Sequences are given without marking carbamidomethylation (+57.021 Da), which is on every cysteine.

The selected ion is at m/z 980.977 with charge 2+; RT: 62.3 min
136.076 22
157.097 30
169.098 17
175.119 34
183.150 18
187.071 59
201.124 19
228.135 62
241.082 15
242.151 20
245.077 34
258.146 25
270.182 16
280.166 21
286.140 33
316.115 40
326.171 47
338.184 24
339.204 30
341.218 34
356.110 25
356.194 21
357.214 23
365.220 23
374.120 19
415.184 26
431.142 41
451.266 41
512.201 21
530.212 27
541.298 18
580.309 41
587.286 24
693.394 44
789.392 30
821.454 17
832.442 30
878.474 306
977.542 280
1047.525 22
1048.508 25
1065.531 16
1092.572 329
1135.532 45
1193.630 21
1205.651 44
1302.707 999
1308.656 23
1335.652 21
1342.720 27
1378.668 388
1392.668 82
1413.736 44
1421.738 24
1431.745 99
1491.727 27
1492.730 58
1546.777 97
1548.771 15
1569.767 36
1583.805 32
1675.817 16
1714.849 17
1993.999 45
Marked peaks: 175.119 -> y_1 +R, 1047.525 -> y_9, 1302.707 -> y_11 +RV, 1431.745 -> y_12 +Q[+0.9840], 245.077 -> b_2 +ED, 374.120 -> b_3 +E, 530.212 -> b_4 +R, 1413.736 -> y_12-H2O, 356.110 -> b_3-H2O, 512.201 -> b_4-H2O
Proposed peptides:
1) EDERQ[+0.9840]RVQENPSAFVR (confidence 10%)
2) EDERQRVQ[+0.9840]ENPSAFVR (confidence 10%)
3) EDERQRVQEN[+0.9840]PSAFVR (confidence 5%)
4) none of these (confidence 75%)
Neutral mass: 1959.939 Da

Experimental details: Sample conditions: organism: Treponema phagedenis; material: cell pellet. The enzyme used for digestion was trypsin. Which instrument? Q Exactive.